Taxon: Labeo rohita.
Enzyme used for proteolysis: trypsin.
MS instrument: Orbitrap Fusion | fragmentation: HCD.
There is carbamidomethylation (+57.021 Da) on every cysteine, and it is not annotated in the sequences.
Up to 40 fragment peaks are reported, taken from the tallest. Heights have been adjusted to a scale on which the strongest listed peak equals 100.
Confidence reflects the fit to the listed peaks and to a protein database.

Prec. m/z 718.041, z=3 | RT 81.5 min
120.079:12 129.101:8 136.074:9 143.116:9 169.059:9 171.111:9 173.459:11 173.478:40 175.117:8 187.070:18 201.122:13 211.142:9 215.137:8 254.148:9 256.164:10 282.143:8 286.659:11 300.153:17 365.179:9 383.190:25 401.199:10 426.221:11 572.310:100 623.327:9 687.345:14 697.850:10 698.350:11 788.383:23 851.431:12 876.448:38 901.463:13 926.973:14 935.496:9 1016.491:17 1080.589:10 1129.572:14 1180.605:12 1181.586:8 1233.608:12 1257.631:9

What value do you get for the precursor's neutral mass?
2151.101 Da, i.e. (m/z − 1.00728) × 3.

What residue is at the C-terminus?
It is arginine (R).

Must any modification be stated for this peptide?
None.

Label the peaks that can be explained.
120.08 (F immonium); 143.12 (int(GL-CO)); 169.06 (b2-H2O); 171.11 (int(GL)); 175.12 (y1); 187.07 (b2); 211.14 (int(PL)); 215.14 (int(LT)); 282.14 (b3-H2O); 286.66 (y5²⁺); 300.15 (b3); 383.19 (b4-H2O); 401.20 (b4); 572.31 (y5); 623.33 (int(PLFHQ)); 697.85 (y12²⁺); 698.35 (y12²⁺ isotope); 788.38 (y7); 876.45 (y15²⁺); 901.46 (y8); 926.97 (y16²⁺); 1016.49 (y9); 1129.57 (y10); 1233.61 (b11-H2O); 1257.63 (y11)

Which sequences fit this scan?
- EGLTPLFHQLDITDPNSVR, high, 99%